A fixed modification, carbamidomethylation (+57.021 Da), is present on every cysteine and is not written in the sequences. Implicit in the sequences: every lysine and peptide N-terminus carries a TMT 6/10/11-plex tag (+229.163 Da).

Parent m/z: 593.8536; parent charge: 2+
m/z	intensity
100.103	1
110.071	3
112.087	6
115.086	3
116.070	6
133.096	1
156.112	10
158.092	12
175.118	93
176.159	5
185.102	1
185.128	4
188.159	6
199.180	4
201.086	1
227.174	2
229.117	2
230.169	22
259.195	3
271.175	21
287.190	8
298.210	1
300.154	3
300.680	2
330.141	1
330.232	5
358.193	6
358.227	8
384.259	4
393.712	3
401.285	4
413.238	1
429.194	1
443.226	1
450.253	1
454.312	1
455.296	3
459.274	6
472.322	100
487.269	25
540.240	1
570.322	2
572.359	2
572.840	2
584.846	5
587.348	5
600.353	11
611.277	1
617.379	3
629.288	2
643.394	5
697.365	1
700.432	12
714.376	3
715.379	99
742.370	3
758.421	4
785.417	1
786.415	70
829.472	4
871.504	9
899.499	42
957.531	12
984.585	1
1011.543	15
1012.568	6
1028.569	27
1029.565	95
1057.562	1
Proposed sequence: GAELDALIR
How sure: 99%
Chemical formula: C49[13C]4H92N13[15N]O16 | Calculated mass: 1185.6920 Da | Precursor error: +0.5 ppm | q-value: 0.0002 | Protein match: EF-hand domain-containing protein (NEMVEDRAFT_v1g201060, A7RRJ4) | Position in protein: 273-281 | Protein's organism: Nematostella vectensis | Observed mass: 1185.693 Da | Order taken from the database: none
Annotation:
| m/z | ion |
|---|---|
| 112.087 | imm R-NH3 |
| 158.092 | y1-NH3 |
| 175.118 | y1 |
| 185.128 | internal AL |
| 199.180 | internal LI-CO |
| 201.086 | internal AE |
| 227.174 | internal LI |
| 229.117 | internal LD |
| 230.169 | whole tag |
| 259.195 | a1 |
| 271.175 | y2-NH3 |
| 287.190 | b1 |
| 298.210 | internal ALI |
| 300.154 | internal LDA |
| 330.232 | a2 |
| 358.227 | b2 |
| 384.259 | y3-NH3 |
| 401.285 | y3 |
| 413.238 | internal LDAL |
| 429.194 | internal AELD |
| 454.312 | y4-H2O |
| 455.296 | y4-NH3 |
| 459.274 | a3 |
| 472.322 | y4 |
| 487.269 | b3 |
| 570.322 | y5-NH3 |
| 572.359 | a4 |
| 584.846 | parent-H2O++ |
| 587.348 | y5 |
| 600.353 | b4 |
| 697.365 | b5-H2O |
| 700.432 | y6 |
| 715.379 | b5 |
| 758.421 | a6 |
| 786.415 | b6 |
| 829.472 | y7 |
| 871.504 | a7 |
| 899.499 | b7 |

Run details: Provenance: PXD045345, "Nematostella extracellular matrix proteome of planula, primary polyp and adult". The analysed material came from Nematostella vectensis. Recorded for this sample: material: decellularized mesoglea (extracellular matrix). Enzymatic digestion was performed using trypsin. Instrument of acquisition: Q Exactive.